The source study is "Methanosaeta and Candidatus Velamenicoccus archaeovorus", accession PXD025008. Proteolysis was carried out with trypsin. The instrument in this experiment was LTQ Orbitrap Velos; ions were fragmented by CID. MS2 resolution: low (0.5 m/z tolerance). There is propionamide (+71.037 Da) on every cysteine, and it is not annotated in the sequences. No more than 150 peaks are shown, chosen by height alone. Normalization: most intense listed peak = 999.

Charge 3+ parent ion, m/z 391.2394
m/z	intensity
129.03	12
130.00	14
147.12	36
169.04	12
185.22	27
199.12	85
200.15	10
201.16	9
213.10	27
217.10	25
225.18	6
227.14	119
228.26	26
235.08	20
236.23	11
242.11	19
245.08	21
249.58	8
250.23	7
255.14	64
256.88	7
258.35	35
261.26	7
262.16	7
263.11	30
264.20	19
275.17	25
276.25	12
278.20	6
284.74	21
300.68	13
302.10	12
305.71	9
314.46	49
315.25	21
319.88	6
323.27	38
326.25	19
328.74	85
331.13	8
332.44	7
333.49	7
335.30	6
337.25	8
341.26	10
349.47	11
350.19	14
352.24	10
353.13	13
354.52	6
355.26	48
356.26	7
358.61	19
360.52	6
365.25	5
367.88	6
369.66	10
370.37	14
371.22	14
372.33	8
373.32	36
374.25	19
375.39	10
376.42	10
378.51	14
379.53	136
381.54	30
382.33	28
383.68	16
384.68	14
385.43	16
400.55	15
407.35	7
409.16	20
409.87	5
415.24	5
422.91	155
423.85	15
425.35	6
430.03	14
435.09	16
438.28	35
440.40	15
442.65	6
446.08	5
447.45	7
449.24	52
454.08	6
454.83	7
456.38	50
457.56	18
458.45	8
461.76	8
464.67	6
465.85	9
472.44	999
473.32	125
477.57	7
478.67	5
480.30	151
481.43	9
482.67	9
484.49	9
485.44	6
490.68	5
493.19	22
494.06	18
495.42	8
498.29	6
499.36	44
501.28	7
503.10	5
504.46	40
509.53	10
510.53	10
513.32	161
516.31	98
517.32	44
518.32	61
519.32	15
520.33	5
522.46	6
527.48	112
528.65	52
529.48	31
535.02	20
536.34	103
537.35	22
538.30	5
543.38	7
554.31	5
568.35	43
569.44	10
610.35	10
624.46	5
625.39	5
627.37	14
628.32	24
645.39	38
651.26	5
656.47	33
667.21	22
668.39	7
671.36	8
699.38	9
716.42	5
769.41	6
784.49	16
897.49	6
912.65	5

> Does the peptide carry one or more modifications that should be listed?
No, none to report.

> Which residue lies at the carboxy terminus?
Lysine (K)

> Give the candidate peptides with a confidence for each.
KIITAEQLQK, 0.99

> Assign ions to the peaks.
147.12 (y1), 275.17 (y2), 323.27 (y5^2), 328.74 (b6^2), 355.26 (b3), 356.26 (b3 13C), 409.16 (y7^2), 449.24 (b8^2), 456.38 (b4), 457.56 (b4 13C), 513.32 (b9^2 or y9-18^2), 516.31 (y4), 517.32 (y4 13C), 527.48 (b5), 528.65 (b5 13C), 645.39 (y5), 656.47 (b6)

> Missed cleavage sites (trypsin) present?
The sequence shows 1: after K1.